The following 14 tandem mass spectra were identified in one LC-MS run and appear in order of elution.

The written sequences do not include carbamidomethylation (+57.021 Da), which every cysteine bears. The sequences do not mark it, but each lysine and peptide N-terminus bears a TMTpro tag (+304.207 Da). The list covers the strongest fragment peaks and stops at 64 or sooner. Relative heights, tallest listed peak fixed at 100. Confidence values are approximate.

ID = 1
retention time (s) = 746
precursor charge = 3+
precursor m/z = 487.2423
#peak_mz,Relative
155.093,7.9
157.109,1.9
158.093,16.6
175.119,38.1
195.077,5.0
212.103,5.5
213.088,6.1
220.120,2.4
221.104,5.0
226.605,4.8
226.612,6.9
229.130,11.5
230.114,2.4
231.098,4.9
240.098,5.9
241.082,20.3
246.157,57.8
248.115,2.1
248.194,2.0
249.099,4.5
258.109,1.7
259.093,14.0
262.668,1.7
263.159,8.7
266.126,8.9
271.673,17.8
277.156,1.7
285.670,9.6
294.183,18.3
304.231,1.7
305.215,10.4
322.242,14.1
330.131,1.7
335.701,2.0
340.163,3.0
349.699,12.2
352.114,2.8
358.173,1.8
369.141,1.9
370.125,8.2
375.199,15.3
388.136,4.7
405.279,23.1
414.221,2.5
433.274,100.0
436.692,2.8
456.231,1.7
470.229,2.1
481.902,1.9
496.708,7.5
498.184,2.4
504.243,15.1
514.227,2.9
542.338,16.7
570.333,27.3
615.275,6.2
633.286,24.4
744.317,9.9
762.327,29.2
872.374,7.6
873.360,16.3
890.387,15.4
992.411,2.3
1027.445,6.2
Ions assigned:
- 175.119: y1
- 246.157: y2
- 375.199: y3
- 504.243: y4
- 633.286: y5
- 762.327: y6
- 890.387: y7
- 1027.445: y8
- 514.227: y8^2+
- 433.274: b1
- 570.333: b2
- 285.670: b2^2+
- 349.699: b3^2+
- 414.221: b4^2+
- 157.109: y1-H2O
- 158.093: y1-NH3
- 229.130: y2-NH3
- 358.173: y3-NH3
- 615.275: y5-H2O
- 744.317: y6-H2O
- 872.374: y7-H2O
- 873.360: y7-NH3
- 436.692: y7-H2O^2+
- 277.156: b2-NH3^2+
- 470.229: b5-NH3^2+
- 405.279: a1
- 542.338: a2
- 230.114: internal QE-CO
- 231.098: internal EE-CO
- 240.098: internal QE-H2O
- 241.082: internal EE-H2O
- 258.109: internal QE
- 259.093: internal EE
- 266.126: internal HQ
- 330.131: internal EEA
- 370.125: internal EEE-H2O
- 388.136: internal EEE
- 305.215: intact tag
Suggested sequence: QHQEEEEAR
How sure: very strong, 99%

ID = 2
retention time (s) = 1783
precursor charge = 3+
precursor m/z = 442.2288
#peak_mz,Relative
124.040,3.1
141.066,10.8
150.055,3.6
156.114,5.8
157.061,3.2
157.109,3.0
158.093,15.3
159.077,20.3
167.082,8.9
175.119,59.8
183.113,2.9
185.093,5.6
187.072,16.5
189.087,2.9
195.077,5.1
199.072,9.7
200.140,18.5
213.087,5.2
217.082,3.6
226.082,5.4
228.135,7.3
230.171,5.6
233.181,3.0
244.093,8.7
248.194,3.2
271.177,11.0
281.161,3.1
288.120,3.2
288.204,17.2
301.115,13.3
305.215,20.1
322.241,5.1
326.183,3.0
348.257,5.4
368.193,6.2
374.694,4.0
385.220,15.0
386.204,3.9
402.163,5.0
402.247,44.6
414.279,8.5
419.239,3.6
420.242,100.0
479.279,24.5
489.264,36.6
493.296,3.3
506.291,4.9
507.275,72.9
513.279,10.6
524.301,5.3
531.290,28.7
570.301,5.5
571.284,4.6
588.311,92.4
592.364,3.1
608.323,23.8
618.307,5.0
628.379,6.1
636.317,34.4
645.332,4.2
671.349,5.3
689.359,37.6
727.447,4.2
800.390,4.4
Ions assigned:
- 175.119: y1
- 288.204: y2
- 402.247: y3
- 531.290: y4
- 588.311: y5
- 689.359: y6
- 420.242: b1
- 507.275: b2
- 636.317: b3
- 157.109: y1-H2O
- 158.093: y1-NH3
- 271.177: y2-NH3
- 385.220: y3-NH3
- 513.279: y4-H2O
- 570.301: y5-H2O
- 571.284: y5-NH3
- 671.349: y6-H2O
- 800.390: y7-H2O
- 489.264: b2-H2O
- 618.307: b3-H2O
- 479.279: a2
- 608.323: a3
- 141.066: internal TG-H2O
- 159.077: internal TG
- 187.072: internal GE
- 189.087: internal SE-CO
- 199.072: internal SE-H2O
- 200.140: internal NI-CO
- 217.082: internal SE
- 226.082: internal EN-H2O
- 228.135: internal NI
- 244.093: internal EN
- 288.120: internal ETG
- 301.115: internal GEN
- 402.163: internal TGEN
- 305.215: intact tag
Suggested sequence: DSETGENIR
How sure: very strong, 99%

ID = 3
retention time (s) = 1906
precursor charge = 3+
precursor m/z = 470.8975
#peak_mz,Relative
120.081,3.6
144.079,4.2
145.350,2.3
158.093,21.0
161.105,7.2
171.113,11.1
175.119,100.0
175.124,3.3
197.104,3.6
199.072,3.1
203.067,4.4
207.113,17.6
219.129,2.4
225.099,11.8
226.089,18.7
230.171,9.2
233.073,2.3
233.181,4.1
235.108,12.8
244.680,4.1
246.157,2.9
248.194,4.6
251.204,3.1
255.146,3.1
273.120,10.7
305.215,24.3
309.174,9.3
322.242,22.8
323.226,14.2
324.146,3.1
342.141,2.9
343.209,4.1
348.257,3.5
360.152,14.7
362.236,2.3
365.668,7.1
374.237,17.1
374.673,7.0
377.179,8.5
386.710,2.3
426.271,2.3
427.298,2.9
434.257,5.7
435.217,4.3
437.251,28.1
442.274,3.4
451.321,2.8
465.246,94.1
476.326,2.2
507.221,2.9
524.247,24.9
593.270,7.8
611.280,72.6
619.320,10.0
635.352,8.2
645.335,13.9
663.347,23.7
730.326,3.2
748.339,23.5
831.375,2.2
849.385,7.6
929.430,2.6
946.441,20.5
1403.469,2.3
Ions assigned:
- 175.119: y1
- 377.179: y3
- 524.247: y4
- 611.280: y5
- 748.339: y6
- 374.673: y6^2+
- 849.385: y7
- 946.441: y8
- 465.246: b1
- 663.347: b3
- 158.093: y1-NH3
- 273.120: y2-NH3
- 360.152: y3-NH3
- 507.221: y4-NH3
- 593.270: y5-H2O
- 730.326: y6-H2O
- 365.668: y6-H2O^2+
- 831.375: y7-H2O
- 645.335: b3-H2O
- 435.217: b5-H2O^2+
- 437.251: a1
- 635.352: a3
- 197.104: internal HS-CO
- 203.067: internal SD
- 207.113: internal SF-CO
- 225.099: internal HS
- 235.108: internal SF
- 120.081: immonium F
- 305.215: intact tag
Suggested sequence: CPTHSFSDR
How sure: very strong, 99%

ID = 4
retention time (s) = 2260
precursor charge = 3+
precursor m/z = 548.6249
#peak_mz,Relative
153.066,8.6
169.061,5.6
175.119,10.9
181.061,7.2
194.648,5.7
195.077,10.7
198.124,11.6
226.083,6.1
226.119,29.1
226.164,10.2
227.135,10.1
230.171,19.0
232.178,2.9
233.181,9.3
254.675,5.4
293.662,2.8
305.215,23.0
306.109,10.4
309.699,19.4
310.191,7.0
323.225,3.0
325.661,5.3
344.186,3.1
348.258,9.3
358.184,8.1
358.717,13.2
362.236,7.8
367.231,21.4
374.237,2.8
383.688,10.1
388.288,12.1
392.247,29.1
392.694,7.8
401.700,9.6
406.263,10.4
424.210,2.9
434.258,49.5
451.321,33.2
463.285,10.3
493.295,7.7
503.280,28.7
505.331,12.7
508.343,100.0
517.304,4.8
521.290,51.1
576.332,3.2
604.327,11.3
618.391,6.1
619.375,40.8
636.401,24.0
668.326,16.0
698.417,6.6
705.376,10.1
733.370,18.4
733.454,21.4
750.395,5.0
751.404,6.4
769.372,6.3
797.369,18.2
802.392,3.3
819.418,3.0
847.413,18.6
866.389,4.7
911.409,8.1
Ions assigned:
- 451.321: y1
- 226.164: y1^2+
- 508.343: y2
- 254.675: y2^2+
- 636.401: y3
- 733.454: y4
- 367.231: y4^2+
- 434.258: b1
- 521.290: b2
- 668.326: b3
- 797.369: b4
- 911.409: b5
- 618.391: y3-H2O
- 619.375: y3-NH3
- 310.191: y3-NH3^2+
- 358.717: y4-NH3^2+
- 503.280: b2-H2O
- 604.327: b3-CH4SO
- 733.370: b4-CH4SO
- 847.413: b5-CH4SO
- 406.263: a1
- 493.295: a2
- 769.372: a4
- 198.124: internal PQ-CO
- 226.119: internal PQ
- 305.215: intact tag
Suggested sequence: ESM(ox)ENPQGK
How sure: very strong, 99%

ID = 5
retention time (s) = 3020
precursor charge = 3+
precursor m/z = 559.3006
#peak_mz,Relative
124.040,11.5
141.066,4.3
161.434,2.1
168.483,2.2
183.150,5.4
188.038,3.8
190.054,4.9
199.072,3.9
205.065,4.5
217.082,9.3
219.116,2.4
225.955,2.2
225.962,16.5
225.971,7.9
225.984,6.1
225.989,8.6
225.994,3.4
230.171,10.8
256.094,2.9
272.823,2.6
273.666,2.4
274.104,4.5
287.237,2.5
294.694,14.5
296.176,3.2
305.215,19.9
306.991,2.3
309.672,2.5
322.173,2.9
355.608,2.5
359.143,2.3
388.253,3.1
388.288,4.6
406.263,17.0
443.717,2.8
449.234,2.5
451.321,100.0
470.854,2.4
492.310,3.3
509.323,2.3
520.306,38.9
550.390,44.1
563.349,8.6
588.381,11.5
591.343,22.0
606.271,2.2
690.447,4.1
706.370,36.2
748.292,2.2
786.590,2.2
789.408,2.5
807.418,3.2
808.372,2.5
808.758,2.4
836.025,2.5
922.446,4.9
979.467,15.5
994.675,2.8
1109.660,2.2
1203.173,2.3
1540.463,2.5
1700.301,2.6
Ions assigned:
- 451.321: y1
- 550.390: y2
- 406.263: b1
- 520.306: b2
- 591.343: b3
- 706.370: b4
- 807.418: b5
- 922.446: b6
- 979.467: b7
- 690.447: y4-CH4SO
- 789.408: b5-H2O
- 492.310: a2
- 563.349: a3
- 199.072: internal DT-H2O
- 205.065: internal GM(ox)
- 217.082: internal DT
- 256.094: internal TDG-H2O
- 274.104: internal TDG
- 305.215: intact tag
Suggested sequence: TNADTDGM(ox)VK
How sure: very strong, 99%

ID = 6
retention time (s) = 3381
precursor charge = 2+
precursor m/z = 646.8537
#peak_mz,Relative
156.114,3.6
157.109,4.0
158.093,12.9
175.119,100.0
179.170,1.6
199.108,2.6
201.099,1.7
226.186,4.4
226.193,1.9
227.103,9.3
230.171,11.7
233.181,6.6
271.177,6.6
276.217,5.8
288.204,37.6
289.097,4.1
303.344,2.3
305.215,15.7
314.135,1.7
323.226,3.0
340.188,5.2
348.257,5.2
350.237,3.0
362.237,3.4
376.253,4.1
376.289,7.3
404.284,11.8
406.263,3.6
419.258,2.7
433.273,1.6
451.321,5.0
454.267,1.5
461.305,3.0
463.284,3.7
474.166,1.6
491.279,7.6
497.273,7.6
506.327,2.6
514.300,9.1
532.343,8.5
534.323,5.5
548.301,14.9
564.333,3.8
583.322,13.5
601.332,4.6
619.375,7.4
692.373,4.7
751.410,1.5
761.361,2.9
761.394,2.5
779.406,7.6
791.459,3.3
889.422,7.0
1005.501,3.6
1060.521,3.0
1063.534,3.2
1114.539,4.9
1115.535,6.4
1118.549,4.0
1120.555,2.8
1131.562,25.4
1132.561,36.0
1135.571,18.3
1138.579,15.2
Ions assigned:
- 175.119: y1
- 288.204: y2
- 514.300: y4
- 601.332: y5
- 761.361: y6
- 889.422: y7
- 404.284: b1
- 532.343: b2
- 692.373: b3
- 779.406: b4
- 1005.501: b6
- 157.109: y1-H2O
- 158.093: y1-NH3
- 271.177: y2-NH3
- 497.273: y4-NH3
- 583.322: y5-H2O
- 761.394: b4-H2O
- 376.289: a1
- 751.410: a4
- 199.108: internal PE-CO
- 227.103: internal PE
- 289.097: internal QC
- 314.135: internal SPE
- 340.188: internal PEL
- 474.166: internal CSPE
- 305.215: intact tag
Suggested sequence: VQCSPELR
How sure: very strong, 99%

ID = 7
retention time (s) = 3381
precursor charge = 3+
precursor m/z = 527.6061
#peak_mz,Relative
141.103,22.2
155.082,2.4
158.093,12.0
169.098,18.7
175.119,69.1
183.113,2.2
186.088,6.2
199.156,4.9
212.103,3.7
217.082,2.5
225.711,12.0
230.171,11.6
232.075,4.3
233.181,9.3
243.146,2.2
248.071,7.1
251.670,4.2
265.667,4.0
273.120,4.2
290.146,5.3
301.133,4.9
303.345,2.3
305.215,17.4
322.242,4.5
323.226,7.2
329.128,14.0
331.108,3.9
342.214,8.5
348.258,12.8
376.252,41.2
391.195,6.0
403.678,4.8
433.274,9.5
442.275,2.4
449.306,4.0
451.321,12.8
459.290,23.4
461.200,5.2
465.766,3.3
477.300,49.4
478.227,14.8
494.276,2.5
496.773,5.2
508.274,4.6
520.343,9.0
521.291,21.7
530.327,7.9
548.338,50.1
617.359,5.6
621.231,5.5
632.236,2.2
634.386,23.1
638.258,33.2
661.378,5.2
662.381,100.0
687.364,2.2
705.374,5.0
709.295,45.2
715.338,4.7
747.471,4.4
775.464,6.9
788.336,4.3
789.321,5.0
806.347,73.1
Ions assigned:
- 175.119: y1
- 290.146: y2
- 391.195: y3
- 478.227: y4
- 638.258: y5
- 709.295: y6
- 806.347: y7
- 403.678: y7^2+
- 376.252: b1
- 477.300: b2
- 548.338: b3
- 662.381: b4
- 775.464: b5
- 158.093: y1-NH3
- 273.120: y2-NH3
- 461.200: y4-NH3
- 621.231: y5-NH3
- 788.336: y7-H2O
- 789.321: y7-NH3
- 459.290: b2-H2O
- 530.327: b3-H2O
- 348.258: a1
- 449.306: a2
- 520.343: a3
- 634.386: a4
- 747.471: a5
- 141.103: internal PA-CO
- 169.098: internal PA
- 186.088: internal AN
- 217.082: internal TD
- 232.075: internal AC
- 248.071: internal CS
- 329.128: internal PAC
- 632.236: internal PACSTD
- 305.215: intact tag
Suggested sequence: ATANLPACSTDR
How sure: very strong, 99%

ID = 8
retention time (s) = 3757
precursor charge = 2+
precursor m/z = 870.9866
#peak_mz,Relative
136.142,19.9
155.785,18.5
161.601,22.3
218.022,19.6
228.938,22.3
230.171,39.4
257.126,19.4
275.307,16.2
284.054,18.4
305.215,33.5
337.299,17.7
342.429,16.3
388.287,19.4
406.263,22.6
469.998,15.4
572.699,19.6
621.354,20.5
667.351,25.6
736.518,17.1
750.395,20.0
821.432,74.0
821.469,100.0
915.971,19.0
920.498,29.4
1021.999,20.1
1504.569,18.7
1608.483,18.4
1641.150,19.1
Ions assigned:
- 821.469: y5
- 406.263: b1
- 621.354: b4
- 750.395: b5
- 821.432: b6
- 920.498: b7
- 305.215: intact tag
Suggested sequence: TGASEAVPSEGK
How sure: strong, 90%

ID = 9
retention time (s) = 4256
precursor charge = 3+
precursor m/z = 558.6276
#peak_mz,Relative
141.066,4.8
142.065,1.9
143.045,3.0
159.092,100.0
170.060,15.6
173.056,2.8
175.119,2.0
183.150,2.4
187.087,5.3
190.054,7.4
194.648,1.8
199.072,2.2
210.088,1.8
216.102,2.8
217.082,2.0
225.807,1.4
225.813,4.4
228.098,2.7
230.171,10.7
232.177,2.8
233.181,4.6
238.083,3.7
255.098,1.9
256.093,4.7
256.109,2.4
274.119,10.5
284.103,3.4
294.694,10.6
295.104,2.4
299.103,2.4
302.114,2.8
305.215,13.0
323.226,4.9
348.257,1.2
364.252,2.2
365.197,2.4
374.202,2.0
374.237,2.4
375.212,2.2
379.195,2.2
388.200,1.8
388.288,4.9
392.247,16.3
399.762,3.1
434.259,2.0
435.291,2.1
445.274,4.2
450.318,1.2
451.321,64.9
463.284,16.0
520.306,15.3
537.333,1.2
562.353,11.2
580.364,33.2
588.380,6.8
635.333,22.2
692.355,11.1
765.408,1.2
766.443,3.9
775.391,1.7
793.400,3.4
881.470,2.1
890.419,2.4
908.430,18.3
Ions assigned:
- 451.321: y1
- 580.364: y2
- 766.443: y3
- 881.470: y4
- 392.247: b1
- 463.284: b2
- 520.306: b3
- 635.333: b4
- 692.355: b5
- 793.400: b6
- 908.430: b7
- 562.353: y2-H2O
- 375.212: y3-NH3^2+
- 445.274: b2-H2O
- 775.391: b6-H2O
- 890.419: b7-H2O
- 364.252: a1
- 435.291: a2
- 765.408: a6
- 173.056: internal GD
- 199.072: internal TD-H2O
- 217.082: internal TD
- 274.119: internal DW-CO
- 302.114: internal DW
- 159.092: immonium W
- 305.215: intact tag
Suggested sequence: SAGDGTDWEK
How sure: very strong, 99%

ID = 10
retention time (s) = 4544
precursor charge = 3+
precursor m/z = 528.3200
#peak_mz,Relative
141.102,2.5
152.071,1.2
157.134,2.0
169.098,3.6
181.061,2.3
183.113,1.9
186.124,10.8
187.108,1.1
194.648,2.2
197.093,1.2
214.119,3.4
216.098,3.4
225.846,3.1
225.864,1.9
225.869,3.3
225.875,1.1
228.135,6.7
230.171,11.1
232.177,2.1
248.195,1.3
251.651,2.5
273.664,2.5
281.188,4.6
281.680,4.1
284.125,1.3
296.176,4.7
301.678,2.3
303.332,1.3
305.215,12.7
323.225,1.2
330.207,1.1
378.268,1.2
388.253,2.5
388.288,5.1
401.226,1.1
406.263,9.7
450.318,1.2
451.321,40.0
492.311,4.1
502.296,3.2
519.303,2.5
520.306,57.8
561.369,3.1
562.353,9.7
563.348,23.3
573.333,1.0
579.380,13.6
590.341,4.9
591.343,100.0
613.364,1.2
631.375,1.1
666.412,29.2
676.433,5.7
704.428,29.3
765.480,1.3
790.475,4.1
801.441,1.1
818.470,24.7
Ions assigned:
- 451.321: y1
- 579.380: y2
- 666.412: y3
- 765.480: y4
- 406.263: b1
- 520.306: b2
- 591.343: b3
- 704.428: b4
- 818.470: b5
- 561.369: y2-H2O
- 562.353: y2-NH3
- 281.680: y2-NH3^2+
- 502.296: b2-H2O
- 573.333: b3-H2O
- 801.441: b5-NH3
- 378.268: a1
- 492.311: a2
- 563.348: a3
- 676.433: a4
- 790.475: a5
- 169.098: internal VS-H2O
- 186.124: internal NV-CO
- 187.108: internal VS
- 214.119: internal NV
- 216.098: internal SQ
- 228.135: internal LN
- 305.215: intact tag
Suggested sequence: TNALNVSQK
How sure: very strong, 99%

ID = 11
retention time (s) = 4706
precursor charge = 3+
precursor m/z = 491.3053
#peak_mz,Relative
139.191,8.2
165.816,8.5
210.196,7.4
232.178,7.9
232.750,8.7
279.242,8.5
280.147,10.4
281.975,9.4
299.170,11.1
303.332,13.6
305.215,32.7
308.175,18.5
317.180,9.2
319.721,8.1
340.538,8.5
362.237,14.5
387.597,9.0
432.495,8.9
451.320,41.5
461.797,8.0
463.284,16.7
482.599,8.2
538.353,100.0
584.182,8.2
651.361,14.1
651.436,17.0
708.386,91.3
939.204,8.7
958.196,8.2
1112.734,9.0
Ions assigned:
- 451.320: y1
- 538.353: y2
- 651.436: y3
- 461.797: y6^2+
- 362.237: b1
- 463.284: b2
- 651.361: b4
- 708.386: b5
- 305.215: intact tag
Suggested sequence: GTSTGIISK
How sure: very strong, 99%

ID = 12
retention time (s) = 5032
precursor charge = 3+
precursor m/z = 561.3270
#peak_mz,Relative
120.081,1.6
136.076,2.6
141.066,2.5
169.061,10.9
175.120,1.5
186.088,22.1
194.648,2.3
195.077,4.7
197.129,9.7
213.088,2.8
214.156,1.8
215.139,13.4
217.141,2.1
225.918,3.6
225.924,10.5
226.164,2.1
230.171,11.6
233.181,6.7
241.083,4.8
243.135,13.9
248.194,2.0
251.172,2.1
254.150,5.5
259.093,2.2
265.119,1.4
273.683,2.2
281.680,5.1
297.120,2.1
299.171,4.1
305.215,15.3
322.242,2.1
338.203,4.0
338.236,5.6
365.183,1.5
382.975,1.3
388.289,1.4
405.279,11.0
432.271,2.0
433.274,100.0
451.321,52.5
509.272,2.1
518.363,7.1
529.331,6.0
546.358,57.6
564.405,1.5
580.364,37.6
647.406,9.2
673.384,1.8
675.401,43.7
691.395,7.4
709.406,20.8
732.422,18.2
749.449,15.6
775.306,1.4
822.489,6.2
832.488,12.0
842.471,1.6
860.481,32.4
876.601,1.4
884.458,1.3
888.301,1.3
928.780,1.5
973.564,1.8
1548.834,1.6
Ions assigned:
- 451.321: y1
- 226.164: y1^2+
- 580.364: y2
- 709.406: y3
- 822.489: y4
- 433.274: b1
- 546.358: b2
- 675.401: b3
- 732.422: b4
- 860.481: b5
- 973.564: b6
- 281.680: y2-H2O^2+
- 691.395: y3-H2O
- 529.331: b2-NH3
- 842.471: b5-H2O
- 405.279: a1
- 518.363: a2
- 647.406: a3
- 832.488: a5
- 186.088: internal GQ
- 215.139: internal LE-CO
- 241.083: internal EE-H2O
- 243.135: internal LE
- 259.093: internal EE
- 299.171: internal GQL
- 305.215: intact tag
Suggested sequence: QLEGQLEEK
How sure: very strong, 99%

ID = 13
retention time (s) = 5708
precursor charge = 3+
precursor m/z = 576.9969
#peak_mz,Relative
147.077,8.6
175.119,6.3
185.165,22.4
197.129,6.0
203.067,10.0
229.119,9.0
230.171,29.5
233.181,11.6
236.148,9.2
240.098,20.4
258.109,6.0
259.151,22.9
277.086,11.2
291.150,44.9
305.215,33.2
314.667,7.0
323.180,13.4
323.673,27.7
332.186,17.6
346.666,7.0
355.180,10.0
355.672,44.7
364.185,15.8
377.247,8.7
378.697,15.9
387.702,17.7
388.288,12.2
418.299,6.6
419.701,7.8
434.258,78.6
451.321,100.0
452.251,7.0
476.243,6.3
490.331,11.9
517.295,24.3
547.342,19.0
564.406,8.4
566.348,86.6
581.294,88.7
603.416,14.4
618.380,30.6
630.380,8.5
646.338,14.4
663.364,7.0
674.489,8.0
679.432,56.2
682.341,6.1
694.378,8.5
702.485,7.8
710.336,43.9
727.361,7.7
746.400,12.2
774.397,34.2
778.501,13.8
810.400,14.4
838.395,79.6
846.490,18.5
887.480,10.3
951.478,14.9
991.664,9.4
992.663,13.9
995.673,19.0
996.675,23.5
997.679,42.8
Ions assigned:
- 451.321: y1
- 566.348: y2
- 679.432: y3
- 778.501: y4
- 434.258: b1
- 581.294: b2
- 710.336: b3
- 838.395: b4
- 951.478: b5
- 517.295: b2-CH4SO
- 646.338: b3-CH4SO
- 774.397: b4-CH4SO
- 887.480: b5-CH4SO
- 682.341: a3
- 810.400: a4
- 229.119: internal LD
- 240.098: internal EQ-H2O
- 258.109: internal EQ
- 277.086: internal M(ox)E
- 305.215: intact tag
Suggested sequence: EM(ox)EQLVLDK
How sure: very strong, 99%

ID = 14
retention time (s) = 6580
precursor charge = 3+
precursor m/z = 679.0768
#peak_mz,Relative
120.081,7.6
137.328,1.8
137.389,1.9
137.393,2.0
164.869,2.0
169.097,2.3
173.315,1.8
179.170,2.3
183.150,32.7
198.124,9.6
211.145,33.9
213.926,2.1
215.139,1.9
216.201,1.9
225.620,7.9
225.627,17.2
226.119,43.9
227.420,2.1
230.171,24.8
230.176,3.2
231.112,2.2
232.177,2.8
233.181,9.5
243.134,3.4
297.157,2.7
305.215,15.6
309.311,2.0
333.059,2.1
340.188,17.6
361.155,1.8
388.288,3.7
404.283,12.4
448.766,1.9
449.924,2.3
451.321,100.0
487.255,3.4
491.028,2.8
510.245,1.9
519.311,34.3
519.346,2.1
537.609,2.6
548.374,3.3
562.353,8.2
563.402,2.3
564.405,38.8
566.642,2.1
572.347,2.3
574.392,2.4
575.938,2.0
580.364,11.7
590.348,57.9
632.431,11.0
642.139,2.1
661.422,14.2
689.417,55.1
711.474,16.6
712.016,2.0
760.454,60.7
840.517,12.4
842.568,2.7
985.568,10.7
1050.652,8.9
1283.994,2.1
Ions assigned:
- 451.321: y1
- 564.405: y2
- 711.474: y3
- 840.517: y4
- 1050.652: y6
- 404.283: b1
- 519.311: b2
- 590.348: b3
- 689.417: b4
- 760.454: b5
- 985.568: b7
- 562.353: a3
- 661.422: a4
- 169.097: internal AP
- 183.150: internal PL-CO
- 198.124: internal PQ-CO
- 211.145: internal PL
- 215.139: internal LE-CO
- 226.119: internal PQ
- 243.134: internal LE
- 297.157: internal APQ
- 340.188: internal PLE
- 487.255: internal PLEF
- 120.081: immonium F
- 305.215: intact tag
Suggested sequence: VDAVAPQPLEFLK
How sure: very strong, 99%

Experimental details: This sample is of Rattus norvegicus origin. Conditions of this sample: material: whole brain. The protease here was trypsin. MS instrument: Orbitrap Fusion | fragmentation: HCD.